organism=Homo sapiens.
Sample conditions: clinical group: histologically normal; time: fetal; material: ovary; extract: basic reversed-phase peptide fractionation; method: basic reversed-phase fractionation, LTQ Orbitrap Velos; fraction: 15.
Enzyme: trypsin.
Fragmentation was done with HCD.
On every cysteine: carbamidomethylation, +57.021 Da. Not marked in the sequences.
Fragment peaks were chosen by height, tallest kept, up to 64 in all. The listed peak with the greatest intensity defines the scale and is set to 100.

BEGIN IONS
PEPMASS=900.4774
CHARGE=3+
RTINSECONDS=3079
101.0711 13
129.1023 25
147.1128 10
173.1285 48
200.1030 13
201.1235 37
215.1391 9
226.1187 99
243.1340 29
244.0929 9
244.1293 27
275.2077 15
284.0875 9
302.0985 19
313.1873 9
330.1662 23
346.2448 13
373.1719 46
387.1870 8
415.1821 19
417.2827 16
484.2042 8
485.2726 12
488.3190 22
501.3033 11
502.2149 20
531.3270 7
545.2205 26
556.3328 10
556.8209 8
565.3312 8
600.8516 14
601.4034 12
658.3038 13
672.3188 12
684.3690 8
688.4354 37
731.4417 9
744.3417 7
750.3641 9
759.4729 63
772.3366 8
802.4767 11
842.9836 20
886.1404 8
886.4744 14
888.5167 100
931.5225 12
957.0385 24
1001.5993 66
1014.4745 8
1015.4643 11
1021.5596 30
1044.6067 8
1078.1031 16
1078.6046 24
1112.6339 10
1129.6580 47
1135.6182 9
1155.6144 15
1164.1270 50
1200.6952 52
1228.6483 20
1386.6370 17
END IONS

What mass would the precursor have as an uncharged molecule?
2698.410 Da. Working: subtract the proton mass 1.00728 from the m/z, then multiply by 3.

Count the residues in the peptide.
25 amino acid residues.

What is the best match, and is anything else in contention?
[Carbamyl]-SLEGDLEDLKDQIAQLEASLAAAKK
Confidence in the match: very strong, 99%

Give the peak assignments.
147.1128 = y1 | 275.2077 = y2 | 346.2448 = y3 | 417.2827 = y4 | 488.3190 = y5 | 601.4034 = y6 | 688.4354 = y7 | 759.4729 = y8 | 888.5167 = y9 | 1001.5993 = y10 | 501.3033 = y10^2 | 1129.6580 = y11 | 565.3312 = y11^2 | 1200.6952 = y12 | 600.8516 = y12^2 | 842.9836 = y16^2 | 957.0385 = y18^2 | 1021.5596 = y19^2 | 1078.1031 = y20^2 | 1135.6182 = y21^2 | 1164.1270 = y22^2 | 1228.6483 = y23^2 | 244.1293 = b2 | 373.1719 = b3 | 545.2205 = b5 | 658.3038 = b6 | 1015.4643 = b9 | 1386.6370 = b12 | 750.3641 = b13^2 | 129.1023 = y1-H2O | 1112.6339 = y11-NH3 | 556.3328 = y11-H2O^2 | 556.8209 = y11-NH3^2 | 1155.6144 = y22-NH3^2 | 226.1187 = b2-H2O | 173.1285 = internal-SL-CO | 200.1030 = internal-AQ | 201.1235 = internal-SL | 215.1391 = internal-LE-CO | 243.1340 = internal-LE | 244.0929 = internal-DQ | 284.0875 = internal-EGD-H2O | 302.0985 = internal-EGD | 313.1873 = internal-QIA | 415.1821 = internal-LEGD | 485.2726 = internal-LKDQ | 101.0711 = imm Q | 1078.6046 = y20^2 M+1

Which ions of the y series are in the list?
y1, y2, y3, y4, y5, y6, y7, y8, y9, y10, y11, y12, y16, y18, y19, y20, y21, y22 and y23.

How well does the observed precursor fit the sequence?
Since the calculated m/z is 900.4748, the error works out to +2.9 ppm.